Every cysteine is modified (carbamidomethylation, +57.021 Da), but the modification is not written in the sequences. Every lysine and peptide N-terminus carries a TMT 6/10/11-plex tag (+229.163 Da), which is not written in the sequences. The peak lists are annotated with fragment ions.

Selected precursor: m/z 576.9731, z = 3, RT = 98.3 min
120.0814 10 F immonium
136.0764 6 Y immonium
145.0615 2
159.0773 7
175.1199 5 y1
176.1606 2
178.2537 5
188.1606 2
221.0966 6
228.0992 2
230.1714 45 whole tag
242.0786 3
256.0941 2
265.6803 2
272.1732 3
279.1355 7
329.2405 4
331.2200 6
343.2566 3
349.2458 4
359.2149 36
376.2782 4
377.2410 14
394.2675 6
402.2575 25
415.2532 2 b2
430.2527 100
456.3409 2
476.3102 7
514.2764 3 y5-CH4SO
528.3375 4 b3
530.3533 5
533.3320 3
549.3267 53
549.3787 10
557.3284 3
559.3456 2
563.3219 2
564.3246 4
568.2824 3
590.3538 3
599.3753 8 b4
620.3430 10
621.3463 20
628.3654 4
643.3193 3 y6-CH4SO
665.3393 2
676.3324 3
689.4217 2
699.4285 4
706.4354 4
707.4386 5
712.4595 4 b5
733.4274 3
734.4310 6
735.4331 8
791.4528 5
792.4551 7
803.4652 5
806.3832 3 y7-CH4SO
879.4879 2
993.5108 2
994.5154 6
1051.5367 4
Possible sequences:
- NALALFYEGM[+15.9949]AQR: highly likely
Modifications: oxidation on M10; Theoretical neutral mass: 1727.8868 Da; Precursor error: +6.2 ppm; Backbone bonds with an ion: 5 of 12; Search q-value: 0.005; Protein: GHMP kinase (Dhaf_1308, B8G246); Organism: Desulfitobacterium hafniense; Precursor neutral mass: 1727.897 Da; Order taken from the database: N1-A2, F6-Q12

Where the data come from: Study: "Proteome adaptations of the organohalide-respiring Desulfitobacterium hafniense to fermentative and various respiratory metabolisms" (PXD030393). Taxon: Desulfitobacterium hafniense DCB-2. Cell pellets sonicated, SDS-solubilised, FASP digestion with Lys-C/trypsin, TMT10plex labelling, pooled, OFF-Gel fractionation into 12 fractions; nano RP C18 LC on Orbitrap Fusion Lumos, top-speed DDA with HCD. The sample: strain: DCB-2; material: cells; extract: OFF-Gel peptide fraction; fraction: 07. The digest was prepared with trypsin. Acquired on Orbitrap Fusion Lumos with HCD.